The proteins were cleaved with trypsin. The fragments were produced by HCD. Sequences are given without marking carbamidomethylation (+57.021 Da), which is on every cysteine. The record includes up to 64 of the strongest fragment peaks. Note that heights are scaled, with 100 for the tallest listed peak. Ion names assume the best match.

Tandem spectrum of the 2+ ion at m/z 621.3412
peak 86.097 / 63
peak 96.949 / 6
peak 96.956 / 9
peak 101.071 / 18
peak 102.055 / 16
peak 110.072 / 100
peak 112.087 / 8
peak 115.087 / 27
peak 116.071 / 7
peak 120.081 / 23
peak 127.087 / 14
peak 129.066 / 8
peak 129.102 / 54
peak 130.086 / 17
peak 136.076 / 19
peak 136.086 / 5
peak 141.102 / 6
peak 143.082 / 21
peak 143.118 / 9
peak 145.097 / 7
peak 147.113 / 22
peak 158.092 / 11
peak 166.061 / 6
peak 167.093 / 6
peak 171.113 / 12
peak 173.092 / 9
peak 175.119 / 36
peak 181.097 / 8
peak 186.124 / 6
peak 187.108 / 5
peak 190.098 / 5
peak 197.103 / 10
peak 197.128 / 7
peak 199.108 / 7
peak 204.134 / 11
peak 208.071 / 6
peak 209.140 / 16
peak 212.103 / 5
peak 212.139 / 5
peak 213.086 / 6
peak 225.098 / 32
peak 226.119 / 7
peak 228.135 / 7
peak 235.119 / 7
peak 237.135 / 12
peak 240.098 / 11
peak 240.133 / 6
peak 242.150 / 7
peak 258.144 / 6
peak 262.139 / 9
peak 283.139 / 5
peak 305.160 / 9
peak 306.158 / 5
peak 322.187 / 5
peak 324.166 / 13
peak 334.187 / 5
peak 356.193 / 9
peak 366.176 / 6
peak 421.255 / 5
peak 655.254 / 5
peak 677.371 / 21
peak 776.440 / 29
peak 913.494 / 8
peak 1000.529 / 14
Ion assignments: 101.071 (imm Q) | 110.072 (imm H) | 112.087 (imm R-NH3) | 115.087 (a2) | 120.081 (imm F) | 143.082 (b2) | 158.092 (y1-NH3) | 175.119 (y1) | 240.133 (int AVS-H2O) | 242.150 (b3) | 258.144 (int AVS) | 305.160 (y2-NH3) | 306.158 (int VSH-H2O) | 322.187 (y2) | 324.166 (int VSH) | 356.193 (int VQQ) | 421.255 (y3) | 677.371 (y5) | 776.440 (y6) | 913.494 (y7) | 1000.529 (y8)
Call: AAVSHVQQVFR - 99%
Modifications: none
Monoisotopic mass: 1240.6677 Da
Precursor mass error: +0.2 ppm
Bonds covered: 8 of 10
Precursor neutral mass: 1240.668 Da